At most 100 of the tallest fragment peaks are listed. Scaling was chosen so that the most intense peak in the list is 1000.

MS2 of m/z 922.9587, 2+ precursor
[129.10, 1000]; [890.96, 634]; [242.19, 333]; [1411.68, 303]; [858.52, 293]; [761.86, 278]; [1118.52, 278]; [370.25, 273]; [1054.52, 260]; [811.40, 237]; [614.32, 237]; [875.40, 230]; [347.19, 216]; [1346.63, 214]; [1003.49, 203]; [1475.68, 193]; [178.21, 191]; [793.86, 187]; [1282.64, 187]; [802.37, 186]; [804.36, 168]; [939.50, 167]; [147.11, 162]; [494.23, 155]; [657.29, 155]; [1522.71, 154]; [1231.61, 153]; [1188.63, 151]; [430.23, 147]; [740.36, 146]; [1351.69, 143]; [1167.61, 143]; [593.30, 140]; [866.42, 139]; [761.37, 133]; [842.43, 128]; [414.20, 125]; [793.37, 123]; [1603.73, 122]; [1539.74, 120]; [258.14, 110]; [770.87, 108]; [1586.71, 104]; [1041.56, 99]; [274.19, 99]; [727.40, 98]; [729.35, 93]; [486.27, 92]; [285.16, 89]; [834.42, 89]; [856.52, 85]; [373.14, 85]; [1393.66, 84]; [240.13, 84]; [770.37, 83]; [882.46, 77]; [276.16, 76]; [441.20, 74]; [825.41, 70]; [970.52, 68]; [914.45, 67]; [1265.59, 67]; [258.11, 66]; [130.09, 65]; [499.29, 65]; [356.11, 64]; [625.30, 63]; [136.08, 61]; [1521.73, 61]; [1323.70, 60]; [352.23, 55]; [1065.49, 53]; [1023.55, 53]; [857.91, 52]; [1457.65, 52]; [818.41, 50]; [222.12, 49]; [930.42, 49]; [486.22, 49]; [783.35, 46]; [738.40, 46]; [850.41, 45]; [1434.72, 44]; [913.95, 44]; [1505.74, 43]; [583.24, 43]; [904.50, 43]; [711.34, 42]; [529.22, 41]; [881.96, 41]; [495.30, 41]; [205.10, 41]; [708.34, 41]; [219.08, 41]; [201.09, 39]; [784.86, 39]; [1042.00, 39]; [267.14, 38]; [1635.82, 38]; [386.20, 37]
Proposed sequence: LKQEDIDKAFYM[Oxidation]AEK, 99%
Molecular formula: C82H129N19O27S
Explained intensity: 75%
Residues whose order the peaks leave open: none
Annotated peaks: y1-H2O at 129.10; precursor-CH4SO++ at 890.96; b2 at 242.19; y12-CH4SO at 1411.68; y9 at 1118.52; b3 at 370.25; y9-CH4SO at 1054.52; y7-CH4SO at 811.40; b5 at 614.32; y7 at 875.40; y3 at 347.19; y11 at 1346.63; y8 at 1003.49; y12 at 1475.68; y13-NH3++ at 793.86; y11-CH4SO at 1282.64; y13++ at 802.37; y6 at 804.36; y8-CH4SO at 939.50; y1 at 147.11; y4 at 494.23; y5 at 657.29; y10 at 1231.61; b10 at 1188.63; y4-CH4SO at 430.23; y6-CH4SO at 740.36; b11 at 1351.69; y10-CH4SO at 1167.61; y5-CH4SO at 593.30; y14++ at 866.42; b7 at 842.43; y13-H2O++ at 793.37; y13 at 1603.73; y13-CH4SO at 1539.74; y2-H2O at 258.14; y13-CH4SO++ isotope at 770.87; y13-NH3 at 1586.71; b9 at 1041.56; b6 at 727.40; y14-CH4SO++ at 834.42; internal-QED at 373.14; y13-CH4SO++ at 770.37; y2 at 276.16; b8 at 970.52; precursor-NH3++ at 914.45; internal-QE at 258.11; y1-NH3 at 130.09; b4 at 499.29; imm(Y) at 136.08; a11 at 1323.70; b3-H2O at 352.23; b9-H2O at 1023.55; y14-NH3++ at 857.91; y12-H2O at 1457.65; internal-QEDI at 486.22; b12-CH4SO at 1434.72; precursor-H2O++ at 913.95; internal-AFYM[Oxidation] at 529.22; internal-M[Oxidation]A at 219.08; internal-AE at 201.09; internal-KQE at 386.20

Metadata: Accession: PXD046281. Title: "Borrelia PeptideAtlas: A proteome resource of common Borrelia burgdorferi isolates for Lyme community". The sample was prepared from Borreliella burgdorferi. Experimental condition: run type: fraction series; strain: B31-5A4; extract: total proteome, high pH reversed-phase fractionation; fraction: fraction 1.